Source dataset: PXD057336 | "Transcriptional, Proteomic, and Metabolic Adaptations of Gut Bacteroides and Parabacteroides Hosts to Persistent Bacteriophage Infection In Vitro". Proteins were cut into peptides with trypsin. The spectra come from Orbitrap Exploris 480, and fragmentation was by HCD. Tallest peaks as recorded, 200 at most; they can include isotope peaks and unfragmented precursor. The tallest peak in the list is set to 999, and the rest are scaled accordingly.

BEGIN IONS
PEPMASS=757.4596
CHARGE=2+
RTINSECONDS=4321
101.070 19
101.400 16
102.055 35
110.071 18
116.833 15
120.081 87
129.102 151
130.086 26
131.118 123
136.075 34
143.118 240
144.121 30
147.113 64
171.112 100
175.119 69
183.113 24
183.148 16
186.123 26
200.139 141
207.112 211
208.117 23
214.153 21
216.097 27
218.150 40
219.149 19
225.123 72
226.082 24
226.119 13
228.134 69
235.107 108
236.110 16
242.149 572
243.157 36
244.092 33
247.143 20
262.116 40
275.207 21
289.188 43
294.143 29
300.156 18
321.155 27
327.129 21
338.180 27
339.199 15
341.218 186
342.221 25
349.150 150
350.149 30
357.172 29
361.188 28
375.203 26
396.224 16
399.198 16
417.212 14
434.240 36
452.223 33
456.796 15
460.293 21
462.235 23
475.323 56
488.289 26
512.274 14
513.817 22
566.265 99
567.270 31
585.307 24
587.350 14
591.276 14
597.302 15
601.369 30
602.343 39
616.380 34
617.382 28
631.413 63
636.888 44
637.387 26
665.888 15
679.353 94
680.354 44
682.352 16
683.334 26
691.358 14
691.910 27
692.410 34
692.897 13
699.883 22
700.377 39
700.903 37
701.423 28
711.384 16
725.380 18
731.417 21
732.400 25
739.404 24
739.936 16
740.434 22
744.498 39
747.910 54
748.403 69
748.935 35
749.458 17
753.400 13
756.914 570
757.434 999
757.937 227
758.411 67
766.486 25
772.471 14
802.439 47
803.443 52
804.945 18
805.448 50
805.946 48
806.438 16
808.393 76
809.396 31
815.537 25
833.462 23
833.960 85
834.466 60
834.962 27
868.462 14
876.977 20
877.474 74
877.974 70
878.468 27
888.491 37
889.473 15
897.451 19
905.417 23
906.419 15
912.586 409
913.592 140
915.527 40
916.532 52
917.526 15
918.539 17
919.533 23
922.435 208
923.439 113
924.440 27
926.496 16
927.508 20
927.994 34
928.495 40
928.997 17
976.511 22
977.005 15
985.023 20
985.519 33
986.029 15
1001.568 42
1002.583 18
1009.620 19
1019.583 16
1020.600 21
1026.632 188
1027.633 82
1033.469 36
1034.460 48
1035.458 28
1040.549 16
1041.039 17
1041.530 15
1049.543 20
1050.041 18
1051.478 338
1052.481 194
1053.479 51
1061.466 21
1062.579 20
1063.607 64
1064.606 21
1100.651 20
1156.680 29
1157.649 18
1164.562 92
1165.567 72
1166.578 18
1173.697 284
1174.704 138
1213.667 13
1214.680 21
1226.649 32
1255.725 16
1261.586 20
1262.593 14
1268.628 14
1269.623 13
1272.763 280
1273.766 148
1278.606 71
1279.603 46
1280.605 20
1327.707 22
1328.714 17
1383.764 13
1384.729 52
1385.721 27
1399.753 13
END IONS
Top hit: LQVFNPALGVSLKK
Certainty: confident, 99%
Also possible: none
PTMs: none; Chemical formula: C71H120N18O18; Calculated monoisotopic mass: 1512.9028 Da; Mass error: +1.2 ppm
Fragment assignments: {"242.149": "b2", "912.586": "y9", "1173.697": "y11", "1272.763": "y12", "1026.632": "y10", "341.218": "b3", "129.102": "y1-H2O", "1273.766": "y12 iso1", "913.592": "y9 iso1", "1174.704": "y11 iso1", "120.081": "Imm-F", "1027.633": "y10 iso1", "225.123": "b2-NH3", "147.113": "y1", "631.413": "y6", "475.323": "y4", "636.888": "y12++", "744.498": "y7", "692.410": "y13-H2O++ iso1", "1156.680": "y11-NH3", "361.188": "internal VFN", "691.910": "y13-H2O++", "637.387": "y12++ iso1", "130.086": "y1-NH3", "375.203": "internal QVF", "488.289": "b4", "815.537": "y8", "342.221": "b3 iso1", "585.307": "b5-NH3", "513.817": "y10++", "275.207": "y2", "460.293": "a4", "214.153": "a2", "101.070": "Imm-Q", "396.224": "internal NPAL", "682.352": "b6-NH3", "456.796": "y9++", "587.350": "y11++"}
Probably mixed in: SFNIENEINNYR/2 at m/z 756.86, with y1 175.119, b2 235.107, y2 338.180, b3 349.150, y3 452.223, b4 462.235, y4 566.265, b5 591.276, y5 679.353, y6 808.393, y7 922.435, y8 1051.478, y9 1164.562, y10 1278.606